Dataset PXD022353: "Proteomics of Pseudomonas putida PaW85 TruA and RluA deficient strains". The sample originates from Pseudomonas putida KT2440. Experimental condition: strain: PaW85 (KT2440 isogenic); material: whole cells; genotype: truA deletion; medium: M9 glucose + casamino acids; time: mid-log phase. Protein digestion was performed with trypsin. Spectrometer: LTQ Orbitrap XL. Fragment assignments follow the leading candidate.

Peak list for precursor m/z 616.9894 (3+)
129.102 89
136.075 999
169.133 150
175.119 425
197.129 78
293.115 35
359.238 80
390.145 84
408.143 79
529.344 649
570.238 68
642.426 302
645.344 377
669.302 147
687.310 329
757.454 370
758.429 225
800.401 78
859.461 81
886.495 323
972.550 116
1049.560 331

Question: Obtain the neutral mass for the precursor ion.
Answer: By the relation M = (m/z − 1.00728) × 3, M is 1847.946 Da.

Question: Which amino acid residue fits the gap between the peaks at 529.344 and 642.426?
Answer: With a residue mass of 113.084, leucine or isoleucine (L/I) matches the gap of 113.082.

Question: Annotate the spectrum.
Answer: 175.119 -> y1 +R, 359.238 -> y3 +AL, 529.344 -> y5 +GL, 642.426 -> y6 +L, 757.454 -> y7 +D, 886.495 -> y8 +E, 1049.560 -> y9 +Y, 390.145 -> b4, 687.310 -> b7 +PTV, 800.401 -> b8 +I, 570.238 -> b6-H2O, 669.302 -> b7-H2O, 293.115 -> int. YE, 136.075 -> immonium Y

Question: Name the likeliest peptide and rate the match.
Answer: TC(+57.02)GAPTVIYEDLGLALR
Assignment confidence: 0.99

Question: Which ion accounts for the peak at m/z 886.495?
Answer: The peak at m/z 886.495 comes from y8, that is, the last 8 residues (EDLGLALR), charge 1+.

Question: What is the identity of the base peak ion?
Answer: For m/z 136.075, the assignment is immonium Y: the immonium ion of tyrosine.

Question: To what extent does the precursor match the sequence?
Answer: Theoretical m/z 616.9890; mass error +0.7 ppm.